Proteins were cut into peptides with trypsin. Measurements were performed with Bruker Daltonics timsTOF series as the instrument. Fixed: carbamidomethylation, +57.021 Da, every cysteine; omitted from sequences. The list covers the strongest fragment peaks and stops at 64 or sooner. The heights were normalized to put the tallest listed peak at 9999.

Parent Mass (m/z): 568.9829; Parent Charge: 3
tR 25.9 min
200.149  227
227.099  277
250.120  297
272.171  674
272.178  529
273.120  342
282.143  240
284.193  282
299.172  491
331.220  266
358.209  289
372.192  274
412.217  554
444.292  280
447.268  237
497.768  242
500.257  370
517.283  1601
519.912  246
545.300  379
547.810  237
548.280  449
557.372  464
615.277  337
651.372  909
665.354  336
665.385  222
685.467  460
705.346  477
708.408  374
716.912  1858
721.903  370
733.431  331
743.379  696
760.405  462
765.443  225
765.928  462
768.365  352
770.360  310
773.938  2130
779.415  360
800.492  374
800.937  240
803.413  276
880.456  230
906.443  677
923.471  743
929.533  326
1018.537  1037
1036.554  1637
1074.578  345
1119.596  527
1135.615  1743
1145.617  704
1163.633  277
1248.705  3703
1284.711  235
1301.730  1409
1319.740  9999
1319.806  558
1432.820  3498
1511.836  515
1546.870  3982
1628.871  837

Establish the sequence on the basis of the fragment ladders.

The precursor sits at m/z 568.9829 with charge 3+, so the neutral mass is 1703.927 Da.

The y series goes from the C-terminus, and its starting value is water plus a proton (19.018):
y2 331.220: +312.202 = a mass that would fit R + R
y ion 517.283: +186.063 = possibly W, or A + D, or E + G
y ion 760.405: +243.122 = possibly D + K, or R + S
y ion 923.471: +163.066 = Y
y ion 1036.554: +113.083 = L/I
y ion 1135.615: +99.061 = V
y ion 1248.705: +113.090 = L/I
y ion 1319.740: +71.035 = A
y ion 1432.820: +113.080 = L/I
y ion 1546.870: +114.050 = N
Last y ion to whole peptide (MH+): 158.06 = possibly A + S, or G + T

Combined: (158.06 Da)NLALVLY(243.122 Da)(186.063 Da)(312.202 Da). These steps give only the mass of each gap. L = Leu or Ile.

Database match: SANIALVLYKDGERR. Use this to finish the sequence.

Gap 158.06 -> SA (158.069)
Gap 243.122 -> KD (243.122)
Gap 186.063 -> GE (186.064)
Gap 312.202 -> RR (312.202)
Total: 1703.932 Da calculated, 1703.927 Da from the precursor.

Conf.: very high
Fragment matches: {"y2": 331.22, "y4": 517.28, "y6": 760.41, "y7": 923.47, "y8": 1036.55, "y9": 1135.62, "y10": 1248.71, "y11": 1319.74, "y12": 1432.82, "y12++": 716.91, "y13": 1546.87, "y13++": 773.94, "b3": 273.12, "y4-NH3": 500.26, "y5-NH3": 615.28, "y6-NH3": 743.38, "y6-NH3++": 372.19, "y7-NH3": 906.44, "y8-H2O": 1018.54, "y11-H2O": 1301.73, "y12-NH3++": 708.41, "y14-NH3++": 800.94, "b8-NH3": 765.44, "internal ANI": 299.17}